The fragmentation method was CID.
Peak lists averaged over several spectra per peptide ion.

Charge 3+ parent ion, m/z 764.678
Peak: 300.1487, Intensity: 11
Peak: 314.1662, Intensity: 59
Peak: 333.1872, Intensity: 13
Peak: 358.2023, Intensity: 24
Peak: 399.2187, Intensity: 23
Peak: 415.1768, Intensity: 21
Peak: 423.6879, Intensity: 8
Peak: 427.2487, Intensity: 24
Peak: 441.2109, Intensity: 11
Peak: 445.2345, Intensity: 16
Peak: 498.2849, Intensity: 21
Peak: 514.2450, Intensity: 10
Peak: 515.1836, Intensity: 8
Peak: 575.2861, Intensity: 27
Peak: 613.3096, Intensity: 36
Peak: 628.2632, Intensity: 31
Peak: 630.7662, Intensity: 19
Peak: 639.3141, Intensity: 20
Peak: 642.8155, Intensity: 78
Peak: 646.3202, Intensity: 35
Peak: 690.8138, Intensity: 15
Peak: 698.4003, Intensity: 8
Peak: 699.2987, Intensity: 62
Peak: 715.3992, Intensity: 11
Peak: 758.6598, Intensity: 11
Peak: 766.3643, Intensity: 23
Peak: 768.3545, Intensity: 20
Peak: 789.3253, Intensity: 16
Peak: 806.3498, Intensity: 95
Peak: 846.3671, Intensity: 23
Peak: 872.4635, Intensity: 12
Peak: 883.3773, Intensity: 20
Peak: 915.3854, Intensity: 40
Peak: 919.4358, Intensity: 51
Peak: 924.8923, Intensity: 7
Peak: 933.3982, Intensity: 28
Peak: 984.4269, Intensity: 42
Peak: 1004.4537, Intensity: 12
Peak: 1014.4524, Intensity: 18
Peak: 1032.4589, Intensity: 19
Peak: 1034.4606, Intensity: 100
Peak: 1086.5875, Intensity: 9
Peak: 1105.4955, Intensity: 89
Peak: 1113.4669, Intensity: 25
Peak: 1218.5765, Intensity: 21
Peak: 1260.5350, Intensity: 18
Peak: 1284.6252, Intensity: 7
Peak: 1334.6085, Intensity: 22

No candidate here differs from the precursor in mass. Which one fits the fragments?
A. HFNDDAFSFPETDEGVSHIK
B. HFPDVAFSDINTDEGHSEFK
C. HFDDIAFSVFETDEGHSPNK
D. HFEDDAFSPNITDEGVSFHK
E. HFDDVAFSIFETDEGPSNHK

(C)

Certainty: 99%
Annotation: 300.1487 is DIA internal, 358.2023 is y3, 415.1768 is DDIA internal, 423.6879 is b7²⁺, 445.2345 is y4, 515.1836 is b4, 628.2632 is b5, 630.7662 is y11²⁺, 639.3141 is y6, 699.2987 is b6, 758.6598 is precursor-H2O³⁺, 768.3545 is y7, 846.3671 is b7, 883.3773 is y8, 915.3854 is b8-H2O, 933.3982 is b8, 984.4269 is y9, 1014.4524 is b9-H2O, 1032.4589 is b9, 1113.4669 is y10, 1260.5350 is y11